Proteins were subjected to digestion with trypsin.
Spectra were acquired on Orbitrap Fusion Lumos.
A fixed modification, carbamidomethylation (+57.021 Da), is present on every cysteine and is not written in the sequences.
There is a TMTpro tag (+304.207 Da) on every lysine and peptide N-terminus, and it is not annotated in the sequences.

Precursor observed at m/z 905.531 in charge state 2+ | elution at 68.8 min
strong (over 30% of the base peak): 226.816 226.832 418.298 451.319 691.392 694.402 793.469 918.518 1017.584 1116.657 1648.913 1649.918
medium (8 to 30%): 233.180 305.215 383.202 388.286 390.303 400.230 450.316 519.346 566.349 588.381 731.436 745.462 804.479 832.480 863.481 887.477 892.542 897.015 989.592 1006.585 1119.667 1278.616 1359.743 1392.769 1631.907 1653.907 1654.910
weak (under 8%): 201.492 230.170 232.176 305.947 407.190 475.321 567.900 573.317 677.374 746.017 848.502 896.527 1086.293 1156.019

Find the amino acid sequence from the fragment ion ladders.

A precursor at m/z 905.531 with charge 2+ means a neutral mass of 1809.047 Da.

Stepping through the y ions from the C-terminus, beginning from water plus a proton (19.018):
y1 451.319: +432.301 = K(+304.21)
y2 566.349: +115.030 = D
y3 694.402: +128.053 = Q
y4 793.469: +99.067 = V
y5 892.542: +99.073 = V
y6 1006.585: +114.043 = N
y7 1119.667: +113.082 = L/I
y? 1392.769: +273.102 = a mass that would fit C(+57.02) + L/I, or S + W
The gap from the last y ion to the whole peptide (MH+) is 417.29, which corresponds to L/I with the terminal +304.21

b ions, from the N-terminus, starting at a proton (1.007):
b1 418.298: +417.291 = L/I with the terminal +304.21
b2 519.346: +101.048 = T
b4 691.392: +172.046 = a mass that would fit D + G
b5 804.479: +113.087 = L/I
b6 918.518: +114.039 = N
b7 1017.584: +99.066 = V
b8 1116.657: +99.073 = V
b10 1359.743: +243.086 = a mass that would fit D + Q, or E + N, or G + W
Step from the last b ion to MH+ less water: 432.30 = K(+304.21)

From these steps alone: LT<gap 172.046>LNVVQDK. L is written for L/I.

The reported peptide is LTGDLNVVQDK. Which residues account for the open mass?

The gap of 172.046 is GD, calculated 172.048.
Whole peptide: calculated 1809.049 Da, measured 1809.047.

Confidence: 99%
Assignments: y(1) at 451.319, y(2) at 566.349, y(3) at 694.402, y(4) at 793.469, y(5) at 892.542, y(6) at 1006.585, y(7) at 1119.667, y(10) at 1392.769, b(1) at 418.298, b(2) at 519.346, b(4) at 691.392, b(5) at 804.479, b(6) at 918.518, b(7) at 1017.584, b(8) at 1116.657, b(10) at 1359.743, y(3)-NH3 at 677.374, a(1) at 390.303, a(7) at 989.592, prec-H2O++ at 896.527, prec-NH3++ at 897.015, cleaved tag at 305.215